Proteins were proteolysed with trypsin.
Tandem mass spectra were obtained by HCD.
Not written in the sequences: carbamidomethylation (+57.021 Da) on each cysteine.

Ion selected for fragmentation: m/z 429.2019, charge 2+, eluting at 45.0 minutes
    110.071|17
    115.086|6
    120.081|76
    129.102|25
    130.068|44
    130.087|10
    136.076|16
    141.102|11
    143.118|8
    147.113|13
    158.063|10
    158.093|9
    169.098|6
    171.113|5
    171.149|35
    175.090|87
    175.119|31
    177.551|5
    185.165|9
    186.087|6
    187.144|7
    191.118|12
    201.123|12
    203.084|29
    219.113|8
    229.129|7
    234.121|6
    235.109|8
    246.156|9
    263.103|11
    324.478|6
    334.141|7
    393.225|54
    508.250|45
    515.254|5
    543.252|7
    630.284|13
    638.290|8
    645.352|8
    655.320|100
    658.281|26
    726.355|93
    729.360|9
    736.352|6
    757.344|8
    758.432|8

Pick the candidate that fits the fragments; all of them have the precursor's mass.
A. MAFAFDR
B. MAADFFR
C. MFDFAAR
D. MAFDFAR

MAFDFAR, choice D.

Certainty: 0.99
Marked peaks:
120.081  F immonium
158.093  y1-NH3
175.090  a2
175.119  y1
191.118  internal-AF-CO
203.084  b2
219.113  internal-AF
229.129  y2-NH3
235.109  internal-FD-CO
246.156  y2
263.103  internal-FD
334.141  internal-AFD
393.225  y3
508.250  y4
638.290  y5-NH3
655.320  y5
726.355  y6